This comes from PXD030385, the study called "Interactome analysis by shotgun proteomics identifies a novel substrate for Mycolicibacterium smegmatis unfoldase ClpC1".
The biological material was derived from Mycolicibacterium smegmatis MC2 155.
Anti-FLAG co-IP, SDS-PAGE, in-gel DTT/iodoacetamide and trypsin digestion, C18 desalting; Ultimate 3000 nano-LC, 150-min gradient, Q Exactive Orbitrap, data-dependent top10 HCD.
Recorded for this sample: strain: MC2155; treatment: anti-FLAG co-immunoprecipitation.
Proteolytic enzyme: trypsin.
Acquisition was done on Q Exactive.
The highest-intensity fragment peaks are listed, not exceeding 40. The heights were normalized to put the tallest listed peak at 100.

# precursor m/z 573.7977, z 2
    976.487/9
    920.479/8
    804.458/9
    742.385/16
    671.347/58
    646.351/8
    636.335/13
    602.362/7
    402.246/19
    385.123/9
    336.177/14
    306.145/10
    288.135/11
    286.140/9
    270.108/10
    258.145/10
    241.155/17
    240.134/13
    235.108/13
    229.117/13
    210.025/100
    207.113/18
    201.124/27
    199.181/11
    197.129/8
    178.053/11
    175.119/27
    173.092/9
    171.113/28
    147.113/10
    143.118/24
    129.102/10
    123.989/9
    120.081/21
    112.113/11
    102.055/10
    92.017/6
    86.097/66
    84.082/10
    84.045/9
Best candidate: VASFAPGDLNR
Estimated confidence: firm
Could also be: n/a
Formula: C50H79N15O16
Monoisotopic mass: 1145.5829 Da
Precursor mass error: -1.8 ppm
Share of listed intensity explained: 59%
Backbone bonds with an ion: 6 of 10
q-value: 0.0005
Observed mass: 1145.581 Da
Marked peaks:
86.097 Imm-L/I
120.081 Imm-F
143.118 a2
171.113 b2
175.119 y1
201.124 int. DL-CO
207.113 int. SF-CO
229.117 int. DL
235.108 int. SF
240.134 b3-H2O
258.145 b3
270.108 int. PGD
286.140 int. GDL
288.135 int. ASF-H2O
306.145 int. ASF
336.177 y6²⁺
402.246 y3
671.347 y6
742.385 y7
976.487 y9